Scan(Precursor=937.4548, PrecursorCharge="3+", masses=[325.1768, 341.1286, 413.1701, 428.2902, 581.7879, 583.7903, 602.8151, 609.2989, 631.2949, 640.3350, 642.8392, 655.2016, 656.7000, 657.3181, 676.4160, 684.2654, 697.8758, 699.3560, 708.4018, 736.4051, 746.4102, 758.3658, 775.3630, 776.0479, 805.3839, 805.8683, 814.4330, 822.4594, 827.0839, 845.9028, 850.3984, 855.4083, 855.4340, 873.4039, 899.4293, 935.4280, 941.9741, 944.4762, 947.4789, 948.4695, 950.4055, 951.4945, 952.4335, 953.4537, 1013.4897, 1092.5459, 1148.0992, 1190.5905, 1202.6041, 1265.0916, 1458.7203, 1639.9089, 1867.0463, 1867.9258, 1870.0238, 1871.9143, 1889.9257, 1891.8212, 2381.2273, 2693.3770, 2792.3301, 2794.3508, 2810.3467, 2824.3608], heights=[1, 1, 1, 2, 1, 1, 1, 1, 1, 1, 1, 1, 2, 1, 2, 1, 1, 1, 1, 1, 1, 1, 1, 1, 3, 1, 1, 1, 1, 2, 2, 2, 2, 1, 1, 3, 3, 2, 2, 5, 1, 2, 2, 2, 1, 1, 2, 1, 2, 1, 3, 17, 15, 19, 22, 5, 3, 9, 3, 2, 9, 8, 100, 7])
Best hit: EDSVSLNGNHSVLSSTVAASNTELNHK (90%)
Mods: none; Molecular formula: C115H188N36O46; Monoisotopic mass: 2809.3478 Da; Bond coverage: 8 of 26; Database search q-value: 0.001; From protein: Transcription factor 12 (Tcf12, Q61286); Residues: 495-521; Observed mass: 2809.343 Da; Stretches of unproven order: E1-S3, S5-L6, N7-L13, T16-A18, A19-S20, N21-T22, E23-K27
Fragment annotation: 413.1701 [b4-H2O] | 583.7903 [y11-NH3^2] | 631.2949 [b6] | 640.3350 [y5] | 642.8392 [y12^2] | 805.3839 [b16-H2O^2] | 805.8683 [b16-NH3^2] | 827.0839 [y24^3] | 855.4083 [b17-NH3^2] | 855.4340 [y7] | 899.4293 [b18^2] | 1013.4897 [y9] | 1190.5905 [y23^2] | 1458.7203 [y14] | 2810.3467 [p]

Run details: The biological material was derived from Mus musculus. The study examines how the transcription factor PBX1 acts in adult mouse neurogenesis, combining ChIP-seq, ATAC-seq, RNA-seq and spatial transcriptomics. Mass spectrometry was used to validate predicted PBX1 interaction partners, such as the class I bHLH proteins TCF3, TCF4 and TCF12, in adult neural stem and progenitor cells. Enzyme used for proteolysis: trypsin. The peptides were measured on timsTOF Pro 2. Peaks come from MaxQuant's processed lists, in which most multiply charged fragments are given as 1+.